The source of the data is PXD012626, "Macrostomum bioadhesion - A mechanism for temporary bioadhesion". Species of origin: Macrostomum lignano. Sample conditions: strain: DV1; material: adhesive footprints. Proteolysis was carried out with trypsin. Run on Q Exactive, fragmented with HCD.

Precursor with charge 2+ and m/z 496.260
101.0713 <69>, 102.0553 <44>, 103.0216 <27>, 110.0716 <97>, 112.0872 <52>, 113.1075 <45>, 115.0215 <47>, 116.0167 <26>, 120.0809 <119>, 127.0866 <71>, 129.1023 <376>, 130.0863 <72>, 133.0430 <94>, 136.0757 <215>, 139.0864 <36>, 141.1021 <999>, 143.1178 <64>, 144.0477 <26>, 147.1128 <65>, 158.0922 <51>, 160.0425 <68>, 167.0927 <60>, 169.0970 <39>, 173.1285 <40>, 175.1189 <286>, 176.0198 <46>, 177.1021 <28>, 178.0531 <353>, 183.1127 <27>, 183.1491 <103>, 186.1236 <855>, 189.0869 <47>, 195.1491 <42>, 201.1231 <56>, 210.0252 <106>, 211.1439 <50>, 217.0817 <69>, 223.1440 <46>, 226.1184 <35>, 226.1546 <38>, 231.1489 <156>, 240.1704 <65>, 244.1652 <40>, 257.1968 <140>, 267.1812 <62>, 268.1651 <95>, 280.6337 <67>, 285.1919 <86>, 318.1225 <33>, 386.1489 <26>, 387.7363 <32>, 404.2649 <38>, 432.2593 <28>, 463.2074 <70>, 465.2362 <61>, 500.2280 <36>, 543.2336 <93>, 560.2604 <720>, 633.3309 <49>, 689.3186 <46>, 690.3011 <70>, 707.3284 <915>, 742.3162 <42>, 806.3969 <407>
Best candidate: [Carbamidomethyl]-KVFPGAC[Carbamidomethyl]R
Posterior probability: 75%
Competing matches: K[Carbamidomethyl]VFPGAC[Carbamidomethyl]R, 10%
The site of the modification is ambiguous.
Measured neutral mass: 990.505 Da
Annotation (first sequence):
m/z 707.3284: y6
m/z 186.1236: b1
m/z 560.2604: y5
m/z 806.3969: y7
m/z 175.1189: y1
m/z 257.1968: a2
m/z 120.0809: imm. F
m/z 268.1651: b2-NH3
m/z 133.0430: imm. C(cam)
m/z 543.2336: y5-NH3
m/z 285.1919: b2
m/z 690.3011: y6-NH3
m/z 463.2074: y4
m/z 280.6337: y5++
m/z 267.1812: b2-H2O
m/z 112.0872: imm. R-NH3
m/z 158.0922: y1-NH3
m/z 404.2649: a3
m/z 226.1184: int PGA
m/z 318.1225: y2-NH3
m/z 432.2593: b3
m/z 386.1489: int PGAC[Carbamidomethyl]